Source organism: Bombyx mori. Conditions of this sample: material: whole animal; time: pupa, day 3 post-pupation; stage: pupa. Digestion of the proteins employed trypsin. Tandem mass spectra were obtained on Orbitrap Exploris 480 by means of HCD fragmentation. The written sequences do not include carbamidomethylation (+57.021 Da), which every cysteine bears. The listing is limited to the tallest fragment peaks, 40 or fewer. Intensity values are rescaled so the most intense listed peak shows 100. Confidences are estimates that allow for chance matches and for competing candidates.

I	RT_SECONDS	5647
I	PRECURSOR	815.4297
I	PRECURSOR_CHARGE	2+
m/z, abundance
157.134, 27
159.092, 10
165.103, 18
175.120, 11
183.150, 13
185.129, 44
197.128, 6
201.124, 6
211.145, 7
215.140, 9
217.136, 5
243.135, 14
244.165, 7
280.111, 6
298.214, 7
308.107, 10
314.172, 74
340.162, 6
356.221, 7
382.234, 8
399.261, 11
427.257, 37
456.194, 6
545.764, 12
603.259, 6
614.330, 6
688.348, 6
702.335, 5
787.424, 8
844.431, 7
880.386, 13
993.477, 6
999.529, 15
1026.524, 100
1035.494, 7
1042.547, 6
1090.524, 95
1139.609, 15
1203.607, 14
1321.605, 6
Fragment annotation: a2 157.134, y1 175.120, int(LP-CO) 183.150, b2 185.129, int(IS) 201.124, int(LP) 211.145, int(LE-CO) 215.140, int(LE) 243.135, b3 314.172, int(LEI) 356.221, a4 399.261, b4 427.257, y9++ 545.764, y5-CH4SO 614.330, y7 880.386, y8 993.477, y9-CH4SO 1026.524, y9 1090.524, y10-CH4SO 1139.609, y10 1203.607
Best hit: ALEILPISDEM(ox)VQR
Posterior probability: 99%
Modified residues: oxidation on M11
Error: +0.3 ppm
Share of listed intensity explained: 77%
Observed mass: 1628.845 Da
Stretches of unproven order: A1-L2, S8-Q13